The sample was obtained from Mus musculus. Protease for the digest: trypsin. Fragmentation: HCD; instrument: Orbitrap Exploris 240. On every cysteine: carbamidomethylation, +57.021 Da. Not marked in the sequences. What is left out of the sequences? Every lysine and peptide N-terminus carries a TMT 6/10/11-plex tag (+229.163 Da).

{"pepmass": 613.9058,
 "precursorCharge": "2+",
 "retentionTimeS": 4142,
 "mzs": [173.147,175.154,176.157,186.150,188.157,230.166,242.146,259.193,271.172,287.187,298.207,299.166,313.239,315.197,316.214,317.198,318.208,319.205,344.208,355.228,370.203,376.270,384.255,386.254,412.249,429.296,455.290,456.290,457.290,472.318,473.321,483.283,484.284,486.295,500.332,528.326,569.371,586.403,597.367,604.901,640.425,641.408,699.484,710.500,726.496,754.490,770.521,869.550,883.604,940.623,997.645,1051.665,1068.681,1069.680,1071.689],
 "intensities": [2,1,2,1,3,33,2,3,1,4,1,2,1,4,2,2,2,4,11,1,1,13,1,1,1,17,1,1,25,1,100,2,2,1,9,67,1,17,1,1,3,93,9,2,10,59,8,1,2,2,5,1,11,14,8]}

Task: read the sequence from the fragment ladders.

The neutral mass is 1225.797 Da for the 2+ precursor at m/z 613.9058.

y-ion ladder, read starting at the C-terminus, from H2O plus a proton (19.018):
y1 376.270: +357.252 = K(+229.16)
y2 473.321: +97.051 = P
y3 586.403: +113.082 = L/I
y4 699.484: +113.081 = L/I
y5 770.521: +71.037 = A
y6 883.604: +113.083 = L/I
y7 940.623: +57.019 = G
Last y ion to MH+: 286.18 = G with the terminal +229.16

In the b series, reading runs from the N-terminus and begins at a proton (1.007):
b1 287.187: +286.180 = G with the terminal +229.16
b2 344.208: +57.021 = G
b3 457.290: +113.082 = L/I
b4 528.326: +71.036 = A
b5 641.408: +113.082 = L/I
b6 754.490: +113.082 = L/I
How far from the last b ion to MH+ minus water? 454.30 = a gap, perhaps K(+229.16) + P

The peptide comes out as GGLALLPK, calculated mass 1225.816 Da. The mass differences alone cannot distinguish L from I.

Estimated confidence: high, 99%
Matched peaks:
- intact tag, 230.166
- int. GLA, 242.146
- a1, 259.193
- b1, 287.187
- int. LAL, 298.207
- a2, 316.214
- b2, 344.208
- int. GLAL, 355.228
- y1, 376.270
- a3, 429.296
- y2-NH3, 456.290
- b3, 457.290
- y2, 473.321
- a4, 500.332
- b4, 528.326
- y3-NH3, 569.371
- y3, 586.403
- p-H2O^2, 604.901
- b5, 641.408
- y4, 699.484
- a6, 726.496
- b6, 754.490
- y5, 770.521
- y6, 883.604
- y7, 940.623